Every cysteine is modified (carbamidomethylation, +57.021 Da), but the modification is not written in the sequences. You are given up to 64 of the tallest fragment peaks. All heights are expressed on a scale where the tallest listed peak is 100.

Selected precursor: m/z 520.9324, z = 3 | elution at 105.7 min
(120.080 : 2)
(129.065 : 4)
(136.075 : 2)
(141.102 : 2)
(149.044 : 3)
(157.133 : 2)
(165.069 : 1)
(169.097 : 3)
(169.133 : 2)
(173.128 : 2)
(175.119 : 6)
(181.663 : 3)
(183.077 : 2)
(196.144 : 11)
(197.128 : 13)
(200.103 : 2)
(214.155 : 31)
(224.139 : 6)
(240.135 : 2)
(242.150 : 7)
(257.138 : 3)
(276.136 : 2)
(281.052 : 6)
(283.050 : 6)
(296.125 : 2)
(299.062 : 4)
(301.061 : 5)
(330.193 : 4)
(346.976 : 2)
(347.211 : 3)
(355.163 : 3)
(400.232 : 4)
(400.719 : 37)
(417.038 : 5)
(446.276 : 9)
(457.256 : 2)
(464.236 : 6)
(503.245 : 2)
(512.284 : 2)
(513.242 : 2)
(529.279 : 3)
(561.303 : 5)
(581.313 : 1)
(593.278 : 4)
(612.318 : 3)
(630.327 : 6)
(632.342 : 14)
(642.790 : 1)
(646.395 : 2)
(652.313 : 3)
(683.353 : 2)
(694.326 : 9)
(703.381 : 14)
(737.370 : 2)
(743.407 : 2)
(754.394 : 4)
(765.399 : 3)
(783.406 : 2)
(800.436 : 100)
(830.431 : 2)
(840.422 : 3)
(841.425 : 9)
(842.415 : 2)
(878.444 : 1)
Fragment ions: 175.119 -> y1+ +R | 464.236 -> y4+ +AAM(ox) | 593.278 -> y5+ +E | 694.326 -> y6+ +T | 878.444 -> y8+ +AI | 129.065 -> b2+ +AG | 200.103 -> b3+ +A | 513.242 -> b6+ +QGQ | 612.318 -> b7+ +V | 683.353 -> b8+ +A | 754.394 -> b9+ +A | 400.232 -> y4-CH4SO+ | 529.279 -> y5-CH4SO+ | 630.327 -> y6-CH4SO+ | 743.407 -> y7-CH4SO+ | 737.370 -> b9-NH3+
Candidate: AGAQGQVAAITEAAM(ox)R
Estimated probability: 90%
Not ruled out: -
Modifications: oxidation on M15; Formula: C63H109N21O23S; Calculated monoisotopic mass: 1559.7726 Da; Share of listed intensity explained: 14%; Bond coverage: 10 of 15; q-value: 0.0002; Observed mass: 1559.775 Da
Probable second peptide in the scan: QIPAADASLR/2 at m/z 521.29, with 242.150 -> b2+ | 446.276 -> y4+ | 561.303 -> y5+ | 632.342 -> y6+ | 703.381 -> y7+ | 800.436 -> y8+

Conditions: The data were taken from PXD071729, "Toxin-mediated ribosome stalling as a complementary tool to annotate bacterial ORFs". Derived from Mycobacterium tuberculosis H37Rv. Proteolysis was carried out with trypsin. MS/MS acquired on Orbitrap Eclipse.